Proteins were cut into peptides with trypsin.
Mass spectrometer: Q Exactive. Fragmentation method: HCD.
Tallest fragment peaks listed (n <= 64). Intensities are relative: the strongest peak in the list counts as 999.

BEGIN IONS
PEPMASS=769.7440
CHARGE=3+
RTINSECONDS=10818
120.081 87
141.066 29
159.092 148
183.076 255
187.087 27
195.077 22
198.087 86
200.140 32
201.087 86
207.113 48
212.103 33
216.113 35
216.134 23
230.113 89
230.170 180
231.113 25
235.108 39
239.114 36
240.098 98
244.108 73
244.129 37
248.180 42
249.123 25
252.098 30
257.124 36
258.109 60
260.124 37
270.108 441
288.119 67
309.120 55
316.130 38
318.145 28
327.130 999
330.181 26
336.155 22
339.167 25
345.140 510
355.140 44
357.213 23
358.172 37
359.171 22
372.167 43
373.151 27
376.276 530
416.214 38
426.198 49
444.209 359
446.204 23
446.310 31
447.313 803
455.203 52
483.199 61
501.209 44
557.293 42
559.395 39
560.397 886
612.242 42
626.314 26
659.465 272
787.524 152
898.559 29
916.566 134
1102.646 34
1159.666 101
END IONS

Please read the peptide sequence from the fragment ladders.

Charge 3+ and m/z 769.7440 put the neutral mass of the precursor at 2306.210 Da.

From a start of water plus a proton (19.018), the y ions read from the C-terminal end:
y1 376.276: +357.258 = K(+229.16)
y2 447.313: +71.037 = A
y3 560.397: +113.084 = L/I
y4 659.465: +99.068 = V
y5 787.524: +128.059 = Q
y6 916.566: +129.042 = E
y7 1102.646: +186.080 = W
y8 1159.666: +57.020 = G
Step from the last y ion to MH+: 1147.55 = an open gap

The b-ion series, read from the N-terminus, with a start of 1.007 (one proton):
b2 201.087: +200.080 = a gap (could be A + E, in either order)
b3 288.119: +87.032 = S
b4 345.140: +57.021 = G
b5 444.209: +99.069 = V
b6 557.293: +113.084 = L/I

The complement of y 1159.666 lies 591.27 from b 557.293: an open gap

From these steps alone: [200.080]SGVL[591.27]GWEQVLAK[TMT6plex]. L is written for L/I.

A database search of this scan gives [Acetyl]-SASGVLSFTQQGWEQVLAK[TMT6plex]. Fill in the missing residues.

200.080 = [Acetyl]-SA (calculated 200.080)
591.27 = SFTQQ (calculated 591.265)
Peptide mass: 2306.211 Da (calculated).

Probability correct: 0.99
Annotated peaks: imm F 120.081; imm W 159.092; b2-H2O 183.076; b2 201.087; int. SF-CO 207.113; int. TQ-H2O 212.103; int. GW-CO 216.113; int. TQ 230.113; tag ion 230.170; int. FT-H2O 231.113; int. SF 235.108; int. EQ-H2O 240.098; int. GW 244.108; int. SGV 244.129; int. FT 249.123; int. QQ 257.124; int. EQ 258.109; a3 260.124; b3-H2O 270.108; b3 288.119; int. WE 316.130; int. SFT-H2O 318.145; b4-H2O 327.130; int. SFT 336.155; b4 345.140; int. GWE-H2O 355.140; int. SGVL 357.213; int. TQQ 358.172; int. QGW 372.167; int. GWE 373.151; y1 376.276; a5 416.214; b5-H2O 426.198; b5 444.209; y2 447.313; int. QGWE 501.209; b6 557.293; y3 560.397; b7-H2O 626.314; y4 659.465; y5 787.524; y6-H2O 898.559; y6 916.566; y7 1102.646; y8 1159.666